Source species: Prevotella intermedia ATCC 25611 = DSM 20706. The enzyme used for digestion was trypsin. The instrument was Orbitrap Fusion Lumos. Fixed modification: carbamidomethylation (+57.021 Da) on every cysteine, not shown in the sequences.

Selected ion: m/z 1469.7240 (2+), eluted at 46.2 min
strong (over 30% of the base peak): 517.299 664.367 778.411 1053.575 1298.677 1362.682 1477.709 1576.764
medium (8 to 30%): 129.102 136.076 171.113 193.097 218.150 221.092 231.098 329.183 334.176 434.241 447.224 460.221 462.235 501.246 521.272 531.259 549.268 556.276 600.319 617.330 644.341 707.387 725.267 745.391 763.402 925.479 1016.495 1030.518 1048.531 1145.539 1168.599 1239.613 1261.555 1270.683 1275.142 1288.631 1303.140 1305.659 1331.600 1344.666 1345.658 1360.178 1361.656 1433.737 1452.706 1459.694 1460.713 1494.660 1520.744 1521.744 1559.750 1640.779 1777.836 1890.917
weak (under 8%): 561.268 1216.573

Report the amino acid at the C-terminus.
Lysine, written K.

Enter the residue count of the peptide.
Number of residues: 27.

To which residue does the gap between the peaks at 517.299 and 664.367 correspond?
Observed difference: 147.068. Matching residue: phenylalanine (F). Residue mass: 147.068.

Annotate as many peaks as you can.
- 1362.682: y12
- 1477.709: y13
- 1053.575: y9
- 1576.764: b15
- 778.411: y7
- 517.299: y5
- 664.367: y6
- 1298.677: b13
- 1460.713: precursor-H2O++
- 1640.779: y14
- 925.479: y8
- 434.241: a5
- 329.183: y3-H2O
- 1168.599: y10
- 1777.836: y15
- 1890.917: y16
- 218.150: y2
- 221.092: b2
- 462.235: b5
- 1345.658: y12-NH3
- 1270.683: a13
- 129.102: y1-H2O
- 193.097: a2
- 644.341: b7-H2O
- 531.259: b6-H2O
- 1459.694: y13-H2O
- 745.391: b8-H2O
- 447.224: int. FGLE
- 136.076: imm Y
- 1344.666: y12-H2O
- 549.268: b6
- 1030.518: b11-H2O
- 1303.140: y24++
- 1559.750: b15-NH3
- 1305.659: y11
- 1288.631: y11-NH3
- 521.272: a6
- 763.402: b8
- 334.176: b3
- 171.113: int. LG
- 1048.531: b11

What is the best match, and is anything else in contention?
GYLGASLTGLDLHYN(deam)GHDKFNFGLEAK
Probability: 0.99

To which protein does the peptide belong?
Outer membrane protein beta-barrel domain-containing protein (PIOMA14_I_0514, A0A0S3UI58), residues 27 to 53.